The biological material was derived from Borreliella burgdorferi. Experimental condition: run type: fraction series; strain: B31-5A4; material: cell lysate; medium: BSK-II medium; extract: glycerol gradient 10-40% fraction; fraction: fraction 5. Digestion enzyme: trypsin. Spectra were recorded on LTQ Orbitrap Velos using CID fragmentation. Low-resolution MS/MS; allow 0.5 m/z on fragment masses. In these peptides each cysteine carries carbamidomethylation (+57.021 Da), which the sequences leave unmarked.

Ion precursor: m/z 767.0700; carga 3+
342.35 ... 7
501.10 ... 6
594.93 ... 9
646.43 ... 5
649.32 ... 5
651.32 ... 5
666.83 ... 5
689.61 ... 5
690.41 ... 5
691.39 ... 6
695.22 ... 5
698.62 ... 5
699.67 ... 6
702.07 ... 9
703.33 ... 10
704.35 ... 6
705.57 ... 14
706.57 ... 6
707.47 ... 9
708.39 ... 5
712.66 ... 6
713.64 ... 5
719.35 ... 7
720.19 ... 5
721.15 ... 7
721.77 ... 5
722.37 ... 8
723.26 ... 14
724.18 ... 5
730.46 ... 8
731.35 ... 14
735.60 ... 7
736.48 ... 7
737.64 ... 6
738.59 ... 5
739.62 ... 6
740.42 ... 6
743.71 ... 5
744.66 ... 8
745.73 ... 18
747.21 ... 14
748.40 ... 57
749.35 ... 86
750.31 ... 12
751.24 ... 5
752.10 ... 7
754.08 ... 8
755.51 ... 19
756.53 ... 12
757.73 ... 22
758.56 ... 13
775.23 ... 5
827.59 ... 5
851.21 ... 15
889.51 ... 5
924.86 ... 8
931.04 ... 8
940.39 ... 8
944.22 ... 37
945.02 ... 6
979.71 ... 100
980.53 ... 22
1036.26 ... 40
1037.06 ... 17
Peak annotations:
646.43: y8
594.93: y13^2
651.32: y14^2
702.07: y15^2
851.21: y18^2
944.22: y19^2
979.71: y20^2
1036.26: y21^2
342.35: b3
698.62: b13^2
827.59: b15^2
Sequence: NNIAWQVATLGKVEEGGGGTVAK
Est. probability: 99%
Alternative assignments: none in contention
Elemental formula: C100H163N29O33
Monoisotopic mass: 2298.1968 Da
Precursor mass error: -3.8 ppm
Intensity explained: 29%
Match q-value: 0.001
Organism: Borreliella burgdorferi
Observed mass: 2298.188 Da